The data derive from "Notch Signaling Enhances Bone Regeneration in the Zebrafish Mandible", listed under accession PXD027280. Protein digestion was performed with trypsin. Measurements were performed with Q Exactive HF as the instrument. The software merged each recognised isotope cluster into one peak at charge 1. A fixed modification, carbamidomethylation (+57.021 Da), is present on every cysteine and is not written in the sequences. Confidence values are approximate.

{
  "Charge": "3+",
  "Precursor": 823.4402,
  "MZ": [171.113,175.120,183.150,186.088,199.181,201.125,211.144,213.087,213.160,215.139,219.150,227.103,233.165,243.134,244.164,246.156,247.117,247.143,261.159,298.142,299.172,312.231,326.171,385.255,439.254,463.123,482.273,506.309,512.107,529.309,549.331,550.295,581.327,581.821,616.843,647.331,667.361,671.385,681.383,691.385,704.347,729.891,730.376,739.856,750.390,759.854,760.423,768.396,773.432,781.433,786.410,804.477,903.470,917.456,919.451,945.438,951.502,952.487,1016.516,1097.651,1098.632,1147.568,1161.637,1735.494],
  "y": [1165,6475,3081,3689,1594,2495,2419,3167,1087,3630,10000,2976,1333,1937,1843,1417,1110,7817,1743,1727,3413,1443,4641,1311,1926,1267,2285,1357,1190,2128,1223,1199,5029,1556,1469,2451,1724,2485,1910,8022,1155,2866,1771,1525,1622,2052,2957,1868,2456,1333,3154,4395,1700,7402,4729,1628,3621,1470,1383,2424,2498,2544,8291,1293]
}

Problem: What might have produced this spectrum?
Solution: ELPDLILDTPEAPLM(ox)LGQFIAR
Estimated confidence: 0.99

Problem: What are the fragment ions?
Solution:
  175.120 y1
  215.139 a2
  243.134 b2
  246.156 y2
  298.142 int PEA
  299.172 int LGQ
  326.171 int LPD
  439.254 int LPDL
  506.309 y4
  549.331 y10-CH4SO²⁺
  550.295 b5-H2O
  581.327 y10²⁺
  616.843 y11²⁺
  667.361 int PDLILD
  681.383 b6
  691.385 y6
  729.891 y13²⁺
  804.477 y7
  951.502 y8
  1097.651 y10-CH4SO
  1161.637 y10

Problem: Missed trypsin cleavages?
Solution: Zero missed sites.

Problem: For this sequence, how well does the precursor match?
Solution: The calculated m/z comes out at 823.4417, for an error of -1.8 ppm.

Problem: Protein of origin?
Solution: Programmed cell death protein 4 (pdcd4a, F1QBM2), residues 247 to 268.